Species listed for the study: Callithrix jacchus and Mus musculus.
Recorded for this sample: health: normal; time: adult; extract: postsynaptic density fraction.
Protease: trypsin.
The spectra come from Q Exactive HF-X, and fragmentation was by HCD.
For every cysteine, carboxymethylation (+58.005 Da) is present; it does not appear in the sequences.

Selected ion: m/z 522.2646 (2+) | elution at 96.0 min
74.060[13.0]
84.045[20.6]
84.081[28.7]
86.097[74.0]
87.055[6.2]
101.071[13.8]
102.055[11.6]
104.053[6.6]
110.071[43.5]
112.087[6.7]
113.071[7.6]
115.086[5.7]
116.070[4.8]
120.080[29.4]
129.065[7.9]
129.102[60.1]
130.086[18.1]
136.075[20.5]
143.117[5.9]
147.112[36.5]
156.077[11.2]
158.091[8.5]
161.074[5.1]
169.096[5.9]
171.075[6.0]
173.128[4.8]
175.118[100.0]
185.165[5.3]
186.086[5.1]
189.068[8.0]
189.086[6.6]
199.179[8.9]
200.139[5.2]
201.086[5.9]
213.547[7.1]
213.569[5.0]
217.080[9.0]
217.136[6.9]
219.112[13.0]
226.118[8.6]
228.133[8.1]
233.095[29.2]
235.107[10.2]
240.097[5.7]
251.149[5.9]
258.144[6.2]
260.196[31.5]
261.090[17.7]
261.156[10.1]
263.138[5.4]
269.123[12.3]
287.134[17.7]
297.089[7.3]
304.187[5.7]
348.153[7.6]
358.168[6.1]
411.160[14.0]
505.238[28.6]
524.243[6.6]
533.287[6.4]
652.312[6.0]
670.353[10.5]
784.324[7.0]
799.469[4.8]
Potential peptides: {"CVIHGTDLK": "99%"}
Modifications: only the fixed ones | Molecular formula: C44H74N12O15S | Share of listed intensity explained: 43% | Observed mass: 1042.515 Da | Peptide ends: one end was not made by the enzyme | Order not fixed by the main ion series: C1-V2, G5-D7
Annotation:
- immonium T, 74.060
- immonium K-NH3, 84.081
- immonium L/I, 86.097
- immonium H, 110.071
- y1-H2O, 129.102
- y1-NH3, 130.086
- y1, 147.112
- a2, 233.095
- y5-H2O 2+, 258.144
- y2, 260.196
- b2, 261.090
- internal HGTD, 411.160
- y5, 533.287
- y6, 670.353
- b7, 784.324